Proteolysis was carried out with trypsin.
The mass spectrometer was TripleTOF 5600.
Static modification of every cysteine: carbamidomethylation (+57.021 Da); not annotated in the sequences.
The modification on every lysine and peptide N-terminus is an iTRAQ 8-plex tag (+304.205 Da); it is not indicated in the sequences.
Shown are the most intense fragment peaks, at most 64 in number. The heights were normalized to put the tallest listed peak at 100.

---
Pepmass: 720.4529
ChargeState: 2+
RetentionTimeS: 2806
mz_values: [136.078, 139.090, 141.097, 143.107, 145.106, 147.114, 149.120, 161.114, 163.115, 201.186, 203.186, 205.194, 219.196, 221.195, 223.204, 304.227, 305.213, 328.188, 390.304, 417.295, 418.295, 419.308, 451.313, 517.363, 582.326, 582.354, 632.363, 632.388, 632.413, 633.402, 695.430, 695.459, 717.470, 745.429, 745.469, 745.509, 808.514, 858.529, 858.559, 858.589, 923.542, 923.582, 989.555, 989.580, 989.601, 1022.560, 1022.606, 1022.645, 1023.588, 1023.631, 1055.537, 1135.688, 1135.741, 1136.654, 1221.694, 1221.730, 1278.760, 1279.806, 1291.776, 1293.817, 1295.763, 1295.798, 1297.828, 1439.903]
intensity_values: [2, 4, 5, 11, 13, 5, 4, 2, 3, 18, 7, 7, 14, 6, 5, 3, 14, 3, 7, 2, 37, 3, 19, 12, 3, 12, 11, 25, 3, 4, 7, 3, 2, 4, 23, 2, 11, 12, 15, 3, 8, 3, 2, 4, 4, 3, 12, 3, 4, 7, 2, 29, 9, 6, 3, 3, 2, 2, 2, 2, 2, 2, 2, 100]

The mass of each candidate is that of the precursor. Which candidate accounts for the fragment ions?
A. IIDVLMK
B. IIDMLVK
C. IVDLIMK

IVDLIMK, listed as C. b and y ion matches: 8 for A, 4 for B and 12 for C.

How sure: 0.99
Peak labels:
- 305.213: tag ion
- 390.304: a1
- 418.295: b1
- 451.313: y1
- 517.363: b2
- 582.354: y2
- 632.388: b3
- 695.430: y3
- 717.470: a4
- 745.469: b4
- 808.514: y4
- 858.559: b5
- 923.542: y5
- 989.601: b6
- 1022.606: y6
- 1439.903: prec